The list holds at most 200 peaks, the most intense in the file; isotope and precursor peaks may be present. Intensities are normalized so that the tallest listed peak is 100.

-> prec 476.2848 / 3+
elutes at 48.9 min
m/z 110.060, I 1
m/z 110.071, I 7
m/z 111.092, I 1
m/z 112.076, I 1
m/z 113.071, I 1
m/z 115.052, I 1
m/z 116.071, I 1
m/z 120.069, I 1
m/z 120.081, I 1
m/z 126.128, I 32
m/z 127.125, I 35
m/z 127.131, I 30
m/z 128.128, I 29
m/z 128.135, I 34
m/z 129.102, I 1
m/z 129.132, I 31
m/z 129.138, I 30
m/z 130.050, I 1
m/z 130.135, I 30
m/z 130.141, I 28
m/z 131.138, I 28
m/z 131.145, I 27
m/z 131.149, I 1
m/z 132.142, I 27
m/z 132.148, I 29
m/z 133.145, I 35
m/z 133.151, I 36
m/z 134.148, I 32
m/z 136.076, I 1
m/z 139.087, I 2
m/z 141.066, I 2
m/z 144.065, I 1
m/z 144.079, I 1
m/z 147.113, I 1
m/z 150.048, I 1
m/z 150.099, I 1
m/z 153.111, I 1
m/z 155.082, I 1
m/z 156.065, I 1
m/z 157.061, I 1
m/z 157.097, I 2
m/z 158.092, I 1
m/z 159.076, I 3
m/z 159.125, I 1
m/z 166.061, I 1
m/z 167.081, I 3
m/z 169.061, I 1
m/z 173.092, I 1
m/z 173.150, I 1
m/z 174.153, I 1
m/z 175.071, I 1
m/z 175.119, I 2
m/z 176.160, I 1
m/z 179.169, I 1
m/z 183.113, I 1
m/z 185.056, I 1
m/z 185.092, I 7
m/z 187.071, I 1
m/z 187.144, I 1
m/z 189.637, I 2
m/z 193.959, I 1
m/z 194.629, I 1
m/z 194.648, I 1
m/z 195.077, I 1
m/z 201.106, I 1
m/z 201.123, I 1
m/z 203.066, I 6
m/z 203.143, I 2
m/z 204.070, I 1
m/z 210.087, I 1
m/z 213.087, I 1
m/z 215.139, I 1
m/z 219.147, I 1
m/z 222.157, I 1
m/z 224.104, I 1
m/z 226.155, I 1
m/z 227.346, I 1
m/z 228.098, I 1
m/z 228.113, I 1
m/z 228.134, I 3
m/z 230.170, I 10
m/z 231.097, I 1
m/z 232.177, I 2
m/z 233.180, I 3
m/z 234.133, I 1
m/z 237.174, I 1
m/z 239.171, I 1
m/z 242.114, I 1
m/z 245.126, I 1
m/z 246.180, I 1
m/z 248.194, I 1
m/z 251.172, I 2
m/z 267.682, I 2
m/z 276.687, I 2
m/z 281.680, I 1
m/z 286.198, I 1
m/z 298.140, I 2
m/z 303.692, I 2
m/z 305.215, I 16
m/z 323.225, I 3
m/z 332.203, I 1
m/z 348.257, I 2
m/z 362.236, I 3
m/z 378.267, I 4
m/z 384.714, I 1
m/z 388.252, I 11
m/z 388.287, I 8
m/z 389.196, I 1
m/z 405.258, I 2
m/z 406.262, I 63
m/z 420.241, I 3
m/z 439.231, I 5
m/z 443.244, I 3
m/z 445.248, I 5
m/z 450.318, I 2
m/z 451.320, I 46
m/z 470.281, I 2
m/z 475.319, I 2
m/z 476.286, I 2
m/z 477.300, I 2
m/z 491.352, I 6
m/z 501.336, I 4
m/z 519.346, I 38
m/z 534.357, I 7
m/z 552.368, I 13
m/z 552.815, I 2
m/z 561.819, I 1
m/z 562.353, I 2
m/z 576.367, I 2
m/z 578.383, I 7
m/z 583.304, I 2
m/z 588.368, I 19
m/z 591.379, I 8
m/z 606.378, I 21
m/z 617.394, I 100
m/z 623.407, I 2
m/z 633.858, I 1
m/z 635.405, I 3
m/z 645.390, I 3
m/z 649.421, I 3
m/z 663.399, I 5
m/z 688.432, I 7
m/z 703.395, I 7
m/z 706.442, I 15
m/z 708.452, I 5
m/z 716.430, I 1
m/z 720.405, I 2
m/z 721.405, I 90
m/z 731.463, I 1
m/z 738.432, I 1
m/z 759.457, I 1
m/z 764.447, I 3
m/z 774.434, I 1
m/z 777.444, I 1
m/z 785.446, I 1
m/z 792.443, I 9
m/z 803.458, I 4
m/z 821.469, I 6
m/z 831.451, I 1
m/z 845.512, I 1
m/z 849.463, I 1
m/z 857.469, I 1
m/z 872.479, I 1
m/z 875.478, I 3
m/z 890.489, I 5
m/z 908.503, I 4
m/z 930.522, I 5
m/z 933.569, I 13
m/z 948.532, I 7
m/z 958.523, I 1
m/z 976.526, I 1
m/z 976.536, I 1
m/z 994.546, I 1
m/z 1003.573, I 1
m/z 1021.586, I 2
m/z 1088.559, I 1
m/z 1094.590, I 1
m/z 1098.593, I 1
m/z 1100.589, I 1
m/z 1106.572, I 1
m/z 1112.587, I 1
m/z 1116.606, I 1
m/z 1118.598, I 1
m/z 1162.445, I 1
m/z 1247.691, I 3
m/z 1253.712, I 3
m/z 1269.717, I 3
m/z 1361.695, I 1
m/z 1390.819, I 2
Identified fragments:
451.320	y1
332.203	y3++
362.236	b1
663.399	b4
764.447	b5
976.526	b7
845.512	y5-H2O
645.390	b4-H2O
958.523	b7-H2O
635.405	a4
948.532	a7
470.281	precursor-H2O+++
476.286	precursor+++
305.215	intact tag
126.128	reporter ion
127.125	reporter ion
127.131	reporter ion
128.128	reporter ion
128.135	reporter ion
129.132	reporter ion
129.138	reporter ion
130.135	reporter ion
130.141	reporter ion
131.138	reporter ion
131.145	reporter ion
131.149	reporter ion
132.142	reporter ion
132.148	reporter ion
133.145	reporter ion
133.151	reporter ion
134.148	reporter ion
Leading candidate: (+304.21)-GTTVTPDK(+304.21)
P(correct): 0.75
Other possibilities: none in contention
Measured neutral mass: 1425.833 Da

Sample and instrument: The origin of the sample is Rattus norvegicus. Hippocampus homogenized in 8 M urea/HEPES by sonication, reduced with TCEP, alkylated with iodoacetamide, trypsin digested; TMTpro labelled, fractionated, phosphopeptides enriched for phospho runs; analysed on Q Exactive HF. Recorded for this sample: material: hippocampus; time: young adult (8 weeks old at start); tmt mix: ethanol gavage and water gavage rats; fraction: 4. Peptides were generated by digestion with trypsin. The peptides were measured on Q Exactive HF.